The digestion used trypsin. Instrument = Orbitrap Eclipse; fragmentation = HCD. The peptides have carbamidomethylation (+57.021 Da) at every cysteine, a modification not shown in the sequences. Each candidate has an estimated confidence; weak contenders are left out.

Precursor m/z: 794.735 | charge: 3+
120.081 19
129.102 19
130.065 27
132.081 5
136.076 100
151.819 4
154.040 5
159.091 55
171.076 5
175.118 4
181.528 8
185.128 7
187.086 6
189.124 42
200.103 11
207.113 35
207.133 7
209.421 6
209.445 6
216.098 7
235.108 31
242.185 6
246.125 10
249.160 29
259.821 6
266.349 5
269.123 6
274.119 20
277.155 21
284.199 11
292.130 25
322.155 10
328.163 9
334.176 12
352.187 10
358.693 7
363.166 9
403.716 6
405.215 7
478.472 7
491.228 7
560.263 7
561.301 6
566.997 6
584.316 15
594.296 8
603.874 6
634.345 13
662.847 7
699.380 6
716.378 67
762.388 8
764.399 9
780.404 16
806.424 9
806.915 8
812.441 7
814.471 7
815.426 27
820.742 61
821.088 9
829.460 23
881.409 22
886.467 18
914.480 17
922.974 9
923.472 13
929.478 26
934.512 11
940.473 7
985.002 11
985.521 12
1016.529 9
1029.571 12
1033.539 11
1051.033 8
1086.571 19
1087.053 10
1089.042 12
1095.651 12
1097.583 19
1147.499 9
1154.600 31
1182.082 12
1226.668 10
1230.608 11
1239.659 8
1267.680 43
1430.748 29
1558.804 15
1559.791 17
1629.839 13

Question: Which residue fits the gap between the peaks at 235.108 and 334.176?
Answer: The gap equals 99.068 and corresponds to valine (V), which has a residue mass of 99.068.

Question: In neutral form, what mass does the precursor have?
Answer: Applying (m/z − 1.00728) × 3 yields 2381.183 Da.

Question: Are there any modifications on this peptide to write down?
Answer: No.

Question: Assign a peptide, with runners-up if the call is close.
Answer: SFVGLGPRDPAGIYQAQSWYLG 99%

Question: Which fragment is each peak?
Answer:
120.081: immonium F
136.076: immonium Y
159.091: immonium W
189.124: y2+
200.103: int. QA
207.113: a2+
216.098: int. QS
235.108: b2+
246.125: int. SW-CO
249.160: int. IY-CO
274.119: int. SW
277.155: int. IY
292.130: int. YQ
328.163: int. QAQ
334.176: b3+
352.187: y3+
363.166: int. YQA
405.215: int. IYQ
491.228: int. YQAQ
561.301: b6+
594.296: int. PRDPAG
634.345: b13++
806.424: b16-H2O++
806.915: b16-NH3++
815.426: b16++
922.974: b18++
923.472: b18++ 13C
929.478: b9+
1097.583: b11+
1154.600: b12+
1267.680: b13+
1430.748: b14+
1558.804: b15+
1629.839: b16+

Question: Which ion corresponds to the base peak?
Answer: m/z 136.076, ion immonium Y, the immonium ion of tyrosine.